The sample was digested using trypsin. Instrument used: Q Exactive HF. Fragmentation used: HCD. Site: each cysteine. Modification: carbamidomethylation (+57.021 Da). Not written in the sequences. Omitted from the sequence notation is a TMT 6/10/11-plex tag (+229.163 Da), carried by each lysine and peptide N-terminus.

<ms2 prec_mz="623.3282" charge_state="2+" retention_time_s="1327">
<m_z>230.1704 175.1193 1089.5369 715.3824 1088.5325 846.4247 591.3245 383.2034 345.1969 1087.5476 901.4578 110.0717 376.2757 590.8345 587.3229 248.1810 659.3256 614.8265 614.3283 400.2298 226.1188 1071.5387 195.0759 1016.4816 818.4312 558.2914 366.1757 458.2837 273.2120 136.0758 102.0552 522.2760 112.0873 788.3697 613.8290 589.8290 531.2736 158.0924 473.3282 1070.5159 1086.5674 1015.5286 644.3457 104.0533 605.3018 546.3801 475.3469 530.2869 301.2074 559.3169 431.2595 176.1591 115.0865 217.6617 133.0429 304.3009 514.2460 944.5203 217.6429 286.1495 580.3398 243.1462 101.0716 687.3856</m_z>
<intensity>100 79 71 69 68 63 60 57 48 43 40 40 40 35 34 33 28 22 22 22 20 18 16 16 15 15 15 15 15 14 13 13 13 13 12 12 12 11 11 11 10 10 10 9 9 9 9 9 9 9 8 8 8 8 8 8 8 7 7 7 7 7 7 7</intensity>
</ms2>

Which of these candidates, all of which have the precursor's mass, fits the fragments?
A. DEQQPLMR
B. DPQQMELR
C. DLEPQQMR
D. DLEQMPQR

Candidate D, DLEQMPQR.

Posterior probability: 99%
Fragment annotation:
- 101.0716: Q immonium
- 102.0552: E immonium
- 104.0533: M immonium
- 112.0873: R-NH3 immonium
- 158.0924: y1-NH3
- 175.1193: y1
- 230.1704: whole tag
- 286.1495: y2-NH3
- 345.1969: b1
- 383.2034: y3-NH3
- 400.2298: y3
- 458.2837: b2
- 514.2460: y4-NH3
- 531.2736: y4
- 587.3229: b3
- 614.3283: precursor-H2O 2+
- 614.8265: precursor-H2O 2+ iso1
- 659.3256: y5
- 687.3856: a4
- 715.3824: b4
- 788.3697: y6
- 818.4312: a5
- 846.4247: b5
- 901.4578: y7
- 1071.5387: b7